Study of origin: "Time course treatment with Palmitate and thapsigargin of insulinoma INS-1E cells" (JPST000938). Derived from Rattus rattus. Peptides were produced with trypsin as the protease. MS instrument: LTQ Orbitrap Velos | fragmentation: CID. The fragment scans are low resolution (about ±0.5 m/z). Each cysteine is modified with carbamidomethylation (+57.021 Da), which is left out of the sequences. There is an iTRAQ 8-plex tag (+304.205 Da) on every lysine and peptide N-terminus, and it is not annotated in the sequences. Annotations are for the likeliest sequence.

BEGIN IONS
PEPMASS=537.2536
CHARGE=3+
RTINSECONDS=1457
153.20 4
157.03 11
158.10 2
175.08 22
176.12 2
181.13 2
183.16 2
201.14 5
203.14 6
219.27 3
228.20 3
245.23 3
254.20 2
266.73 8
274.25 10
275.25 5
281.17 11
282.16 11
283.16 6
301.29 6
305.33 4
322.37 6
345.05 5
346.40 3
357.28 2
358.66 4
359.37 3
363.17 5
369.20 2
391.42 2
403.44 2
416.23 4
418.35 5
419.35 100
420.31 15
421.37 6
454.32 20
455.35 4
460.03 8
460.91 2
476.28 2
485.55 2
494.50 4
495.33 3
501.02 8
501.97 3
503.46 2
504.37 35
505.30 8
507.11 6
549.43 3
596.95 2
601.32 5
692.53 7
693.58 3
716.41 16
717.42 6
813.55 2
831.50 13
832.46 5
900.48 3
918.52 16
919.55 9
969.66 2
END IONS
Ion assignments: y1 at 175.08 | y2 at 274.25 | y5 at 601.32 | y5++ at 301.29 | y6 at 716.41 | y7 at 831.50 | y8 at 918.52 | b1 at 419.35 | b2++ at 266.73 | b3 at 692.53 | a1 at 391.42 | a2 at 504.37 | b1 13C at 420.31 | b3 13C at 693.58 | y6 13C at 717.42 | y7 13C at 832.46 | y8 13C at 919.55
Putative IDs:
  NLCSDDT[-18.0106]PM[+15.9949]VR, more likely than not
  NLCSDDT[-18.0106]P[+15.9949]MVR, less likely
Too few site-determining ions to place the modification firmly.
Precursor neutral mass: 1608.739 Da